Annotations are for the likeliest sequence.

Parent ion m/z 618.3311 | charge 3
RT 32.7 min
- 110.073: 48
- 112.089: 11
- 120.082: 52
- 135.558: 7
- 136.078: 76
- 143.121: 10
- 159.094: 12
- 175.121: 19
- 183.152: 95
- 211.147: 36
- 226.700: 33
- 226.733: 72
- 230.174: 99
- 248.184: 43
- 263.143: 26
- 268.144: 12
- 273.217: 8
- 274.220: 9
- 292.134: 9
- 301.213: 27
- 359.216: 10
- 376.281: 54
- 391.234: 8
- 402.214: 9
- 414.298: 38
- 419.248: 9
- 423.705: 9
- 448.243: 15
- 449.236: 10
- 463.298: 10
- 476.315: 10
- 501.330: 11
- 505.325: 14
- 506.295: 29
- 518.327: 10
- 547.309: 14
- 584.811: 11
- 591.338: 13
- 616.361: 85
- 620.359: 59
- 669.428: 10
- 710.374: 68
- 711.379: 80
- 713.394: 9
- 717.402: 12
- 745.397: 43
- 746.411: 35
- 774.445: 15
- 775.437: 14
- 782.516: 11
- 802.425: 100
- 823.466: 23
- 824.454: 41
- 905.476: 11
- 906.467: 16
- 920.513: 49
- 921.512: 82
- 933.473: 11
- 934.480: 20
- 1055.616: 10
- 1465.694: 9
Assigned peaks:
263.143 → y2 +PF
419.248 → y3 +R
547.309 → y4 +Q
710.374 → y5 +Y
823.466 → y6 +I
920.513 → y7 +P
301.213 → b1 +[TMT6plex]-A
414.298 → b2 +I
501.330 → b3 +S
616.361 → b4 +D
802.425 → b6 +EG
933.473 → b7 +M
273.217 → a1
905.476 → a7
448.243 → int(YQR)
112.089 → imm. R-NH3
120.082 → imm. F
136.078 → imm. Y
230.174 → intact tag
Peptide call: [TMT6plex]-AISDEGMPIYQRPF [secure]
Modified residues: a TMT 6/10/11-plex tag on the N-terminus; Monoisotopic mass: 1851.9392 Da; Error: +17.4 ppm; Intensity explained: 41%; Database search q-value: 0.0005; Measured neutral mass: 1851.971 Da; Peptide ends: one end was not made by the enzyme; Order not shown by the fragments: E5-G6, P13-F14

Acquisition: The specimen is from Arabidopsis thaliana. Conditions of this sample: material: whole seedlings. The protease here was trypsin. Mass spectrometer Q Exactive, fragmentation HCD.